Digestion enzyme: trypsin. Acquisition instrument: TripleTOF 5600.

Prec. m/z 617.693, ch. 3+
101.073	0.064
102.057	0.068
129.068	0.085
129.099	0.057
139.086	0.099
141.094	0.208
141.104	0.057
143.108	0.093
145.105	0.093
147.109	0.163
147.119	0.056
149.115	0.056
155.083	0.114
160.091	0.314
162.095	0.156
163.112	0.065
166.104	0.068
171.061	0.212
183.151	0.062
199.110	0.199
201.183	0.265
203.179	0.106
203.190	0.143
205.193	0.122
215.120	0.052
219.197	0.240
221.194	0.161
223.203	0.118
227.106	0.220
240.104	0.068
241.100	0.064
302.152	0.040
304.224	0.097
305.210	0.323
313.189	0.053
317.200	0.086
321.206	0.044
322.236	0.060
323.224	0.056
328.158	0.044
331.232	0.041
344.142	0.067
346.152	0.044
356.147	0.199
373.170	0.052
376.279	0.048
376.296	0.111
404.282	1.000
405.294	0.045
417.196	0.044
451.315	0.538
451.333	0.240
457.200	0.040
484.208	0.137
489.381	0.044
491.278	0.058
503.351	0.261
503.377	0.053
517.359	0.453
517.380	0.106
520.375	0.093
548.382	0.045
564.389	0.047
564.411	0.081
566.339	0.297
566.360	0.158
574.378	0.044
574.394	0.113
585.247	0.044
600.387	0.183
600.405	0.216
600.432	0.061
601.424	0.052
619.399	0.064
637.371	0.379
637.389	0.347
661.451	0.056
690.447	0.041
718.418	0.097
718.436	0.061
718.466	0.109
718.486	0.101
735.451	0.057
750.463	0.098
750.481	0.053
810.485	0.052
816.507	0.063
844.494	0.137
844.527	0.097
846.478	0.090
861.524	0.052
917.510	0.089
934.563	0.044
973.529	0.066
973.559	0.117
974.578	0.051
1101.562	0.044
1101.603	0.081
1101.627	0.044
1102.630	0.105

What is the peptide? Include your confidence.
(+304.21)-VLTPEEQLADK(+304.21)
ID confidence: very high, 99%

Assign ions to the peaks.
b1	404.282
y1	451.315
b2	517.359
y3	637.389
cleaved tag	305.210
y2	566.339
b3-H2O	600.405
b5	844.494
b6	973.559
y4	750.463
b7	1101.603
a5	816.507
a1	376.279

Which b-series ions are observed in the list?
b1, b2, b5, b6 and b7.

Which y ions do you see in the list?
y1, y2, y3 and y4.

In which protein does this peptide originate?
Eukaryotic translation initiation factor 3 subunit J-A (Eif3j1, Q3UGC7), residues 110 to 120 (not unique: other genes encoding it, 2).

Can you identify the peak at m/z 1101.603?
The ion at m/z 1101.603 is b7, corresponding to the first 7 residues (VLTPEEQ), charge 1+.